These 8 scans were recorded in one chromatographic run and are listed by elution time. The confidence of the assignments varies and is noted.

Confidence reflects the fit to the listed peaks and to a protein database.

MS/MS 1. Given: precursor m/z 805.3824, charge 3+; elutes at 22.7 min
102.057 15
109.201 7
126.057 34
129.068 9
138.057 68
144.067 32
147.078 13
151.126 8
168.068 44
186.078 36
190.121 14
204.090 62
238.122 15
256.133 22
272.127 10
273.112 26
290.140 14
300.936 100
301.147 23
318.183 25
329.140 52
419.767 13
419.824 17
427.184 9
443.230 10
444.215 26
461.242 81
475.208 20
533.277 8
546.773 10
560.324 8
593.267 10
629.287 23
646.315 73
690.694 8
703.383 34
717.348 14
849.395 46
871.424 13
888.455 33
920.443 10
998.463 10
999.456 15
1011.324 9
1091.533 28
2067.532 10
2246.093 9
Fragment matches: nothing assigned
Interpretation: unknown

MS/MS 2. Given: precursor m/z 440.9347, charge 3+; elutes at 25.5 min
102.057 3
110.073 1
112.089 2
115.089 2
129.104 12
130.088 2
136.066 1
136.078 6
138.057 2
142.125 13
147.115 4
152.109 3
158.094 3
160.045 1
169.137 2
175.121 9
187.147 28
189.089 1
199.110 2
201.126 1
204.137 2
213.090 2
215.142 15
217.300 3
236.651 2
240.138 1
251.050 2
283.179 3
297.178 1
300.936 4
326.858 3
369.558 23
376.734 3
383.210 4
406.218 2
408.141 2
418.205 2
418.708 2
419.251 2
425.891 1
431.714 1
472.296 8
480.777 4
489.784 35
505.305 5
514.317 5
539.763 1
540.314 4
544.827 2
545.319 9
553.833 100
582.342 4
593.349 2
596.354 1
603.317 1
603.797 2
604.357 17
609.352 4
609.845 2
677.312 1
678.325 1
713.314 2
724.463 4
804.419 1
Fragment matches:
| m/z | ion |
|---|---|
| 102.06 | imm E |
| 112.09 | imm R-NH3 |
| 129.10 | y1-H2O |
| 130.09 | y1-NH3 |
| 147.12 | y1 |
| 187.15 | a2 |
| 199.11 | int(TP) |
| 215.14 | b2 |
| 369.56 | y9+++ |
| 383.21 | int(PER) |
| 505.31 | y8++ |
| 514.32 | y4 |
| 544.83 | y9-H2O++ |
| 545.32 | y9-NH3++ |
| 553.83 | y9++ |
| 593.35 | int(PERPL) |
| 604.36 | y10++ |
| 724.46 | y6 |
Interpretation: ITPERPLPNRK
Estimated confidence: 95%
Molecular formula: C58H101N19O16 | Precursor mass error: +11.3 ppm | Protein match: DEAD-box ATP-dependent RNA helicase CshA (cshA, A0AAW8RAM1) | Residues: 437-447

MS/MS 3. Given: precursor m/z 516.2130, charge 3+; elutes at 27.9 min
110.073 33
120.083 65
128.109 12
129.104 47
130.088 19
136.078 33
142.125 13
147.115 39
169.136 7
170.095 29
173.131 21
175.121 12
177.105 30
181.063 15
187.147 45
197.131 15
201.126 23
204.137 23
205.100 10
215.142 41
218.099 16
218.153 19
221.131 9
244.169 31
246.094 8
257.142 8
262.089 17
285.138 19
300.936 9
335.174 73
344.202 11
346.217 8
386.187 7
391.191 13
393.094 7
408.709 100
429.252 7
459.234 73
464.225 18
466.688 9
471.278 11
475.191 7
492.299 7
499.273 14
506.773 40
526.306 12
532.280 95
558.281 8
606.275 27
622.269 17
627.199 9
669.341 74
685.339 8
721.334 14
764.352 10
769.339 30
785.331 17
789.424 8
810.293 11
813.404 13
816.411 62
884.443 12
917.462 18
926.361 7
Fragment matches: nothing assigned
Interpretation: not identified

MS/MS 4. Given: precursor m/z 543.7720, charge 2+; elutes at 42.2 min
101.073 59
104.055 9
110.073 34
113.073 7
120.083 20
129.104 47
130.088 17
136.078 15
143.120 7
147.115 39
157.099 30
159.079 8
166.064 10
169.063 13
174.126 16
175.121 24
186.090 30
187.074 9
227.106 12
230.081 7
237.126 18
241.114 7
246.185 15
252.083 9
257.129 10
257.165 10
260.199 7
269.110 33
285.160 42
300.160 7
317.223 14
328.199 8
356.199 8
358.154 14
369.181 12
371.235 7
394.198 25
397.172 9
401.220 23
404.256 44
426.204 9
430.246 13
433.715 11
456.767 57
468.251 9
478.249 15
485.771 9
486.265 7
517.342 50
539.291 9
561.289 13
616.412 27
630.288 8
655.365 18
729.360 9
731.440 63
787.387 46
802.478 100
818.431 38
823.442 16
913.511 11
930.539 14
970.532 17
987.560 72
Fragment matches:
| m/z | ion |
|---|---|
| 104.06 | imm M |
| 110.07 | imm H |
| 120.08 | imm F |
| 136.08 | imm Y |
| 175.12 | y1 |
| 241.11 | a2 |
| 269.11 | b2 |
| 478.25 | y7++ |
| 655.37 | y5 |
| 818.43 | y6 |
Interpretation: MHYGYFIR
Estimated confidence: 75%
Another precursor seems to contribute: VGQADVLSAVK/2 at m/z 543.82, with y1 147.12, b2 157.10, y2 246.19, b3 285.16, y3 317.22, b4 356.20, y4 404.26, y5 517.34, y6 616.41, y7 731.44, y8 802.48, y9 930.54, y10 987.56

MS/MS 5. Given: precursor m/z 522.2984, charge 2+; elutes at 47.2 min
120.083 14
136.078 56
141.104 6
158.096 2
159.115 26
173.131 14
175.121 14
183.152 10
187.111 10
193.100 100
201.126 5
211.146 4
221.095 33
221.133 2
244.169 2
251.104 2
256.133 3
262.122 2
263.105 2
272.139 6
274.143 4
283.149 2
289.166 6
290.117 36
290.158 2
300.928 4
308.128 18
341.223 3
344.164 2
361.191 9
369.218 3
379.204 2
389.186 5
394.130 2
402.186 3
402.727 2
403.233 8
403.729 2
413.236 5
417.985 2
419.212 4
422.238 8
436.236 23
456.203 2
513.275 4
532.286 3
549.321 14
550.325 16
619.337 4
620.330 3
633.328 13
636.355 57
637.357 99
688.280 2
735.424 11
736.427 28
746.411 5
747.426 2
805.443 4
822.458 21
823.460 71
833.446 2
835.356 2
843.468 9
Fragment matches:
| m/z | ion |
|---|---|
| 158.10 | y1-NH3 |
| 173.13 | a2 |
| 175.12 | y1 |
| 201.13 | b2 |
| 272.14 | y2-H2O |
| 403.23 | y3 |
| 413.24 | y7-H2O++ |
| 422.24 | y7++ |
| 633.33 | y5 |
| 736.43 | b7-H2O |
| 746.41 | y6 |
| 843.47 | y7 |
Interpretation: SLPLTELDR
Estimated confidence: 80%
Another precursor seems to contribute: GYSVSIFNR/2 at m/z 521.78, with b2 221.10, y2 289.17, b3 308.13, y3 436.24, y4 549.32, y5 636.36, y6 735.42, y7 822.46

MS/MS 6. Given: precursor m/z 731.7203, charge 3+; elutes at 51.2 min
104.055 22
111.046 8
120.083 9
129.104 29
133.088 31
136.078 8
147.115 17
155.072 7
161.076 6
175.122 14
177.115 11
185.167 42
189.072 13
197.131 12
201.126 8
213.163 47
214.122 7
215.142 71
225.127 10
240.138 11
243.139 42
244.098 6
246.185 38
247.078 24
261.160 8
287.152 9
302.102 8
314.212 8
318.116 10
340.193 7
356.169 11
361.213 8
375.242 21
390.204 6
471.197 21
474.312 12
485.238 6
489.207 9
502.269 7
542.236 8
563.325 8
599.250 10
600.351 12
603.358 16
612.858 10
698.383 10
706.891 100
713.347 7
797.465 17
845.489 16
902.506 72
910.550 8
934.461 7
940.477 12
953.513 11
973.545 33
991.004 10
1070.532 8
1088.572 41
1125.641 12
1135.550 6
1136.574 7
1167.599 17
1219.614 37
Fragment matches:
| m/z | ion |
|---|---|
| 136.08 | imm Y |
| 185.17 | a2 |
| 213.16 | b2 |
| 261.16 | y2 |
| 314.21 | b3 |
| 390.20 | y3 |
| 940.48 | y16++ |
| 991.00 | y17++ |
| 1070.53 | y9 |
Interpretation: IVTPLGYEHLGYSYPIEKN
Estimated confidence: 65%
Another precursor seems to contribute: EIMDAGIEEVSIR/2 at m/z 731.37, with y1 175.12, b2 243.14, y3 375.24, y4 474.31, b4 489.21, y5 603.36, y7 845.49, y8 902.51, y9 973.55, y10 1088.57, y11 1219.61

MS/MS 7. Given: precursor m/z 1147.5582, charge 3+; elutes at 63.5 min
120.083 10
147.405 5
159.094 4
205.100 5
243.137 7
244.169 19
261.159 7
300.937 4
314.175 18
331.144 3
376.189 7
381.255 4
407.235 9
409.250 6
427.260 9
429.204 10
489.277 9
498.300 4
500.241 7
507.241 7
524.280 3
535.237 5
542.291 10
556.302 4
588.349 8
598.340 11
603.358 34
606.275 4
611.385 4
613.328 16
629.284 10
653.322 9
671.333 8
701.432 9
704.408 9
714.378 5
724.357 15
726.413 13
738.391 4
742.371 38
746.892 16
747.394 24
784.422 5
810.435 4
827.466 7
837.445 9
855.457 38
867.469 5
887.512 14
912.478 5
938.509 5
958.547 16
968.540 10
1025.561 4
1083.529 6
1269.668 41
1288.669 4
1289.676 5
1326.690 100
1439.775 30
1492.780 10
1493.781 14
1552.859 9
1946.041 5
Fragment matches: nothing assigned
Interpretation: unidentified

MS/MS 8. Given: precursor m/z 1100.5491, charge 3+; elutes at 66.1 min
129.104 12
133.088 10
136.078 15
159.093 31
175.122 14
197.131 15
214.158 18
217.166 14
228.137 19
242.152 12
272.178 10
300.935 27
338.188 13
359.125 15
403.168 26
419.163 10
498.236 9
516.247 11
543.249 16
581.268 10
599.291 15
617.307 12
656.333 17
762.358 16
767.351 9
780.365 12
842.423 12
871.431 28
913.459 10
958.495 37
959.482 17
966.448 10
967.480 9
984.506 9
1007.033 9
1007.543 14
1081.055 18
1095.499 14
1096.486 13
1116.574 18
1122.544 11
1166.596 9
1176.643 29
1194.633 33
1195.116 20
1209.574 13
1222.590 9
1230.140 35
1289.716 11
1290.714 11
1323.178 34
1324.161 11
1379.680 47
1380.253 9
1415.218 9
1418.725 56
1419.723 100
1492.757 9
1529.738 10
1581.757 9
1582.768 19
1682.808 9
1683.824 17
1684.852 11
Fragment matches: nothing assigned
Interpretation: unknown

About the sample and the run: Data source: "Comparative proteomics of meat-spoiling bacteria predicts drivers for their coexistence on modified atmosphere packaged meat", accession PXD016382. Sample details: material: bacterial cells; medium: meat simulation medium; time: exponential growth phase. Digested with trypsin. Fragmentation by HCD; spectra measured on Q Exactive HF-X.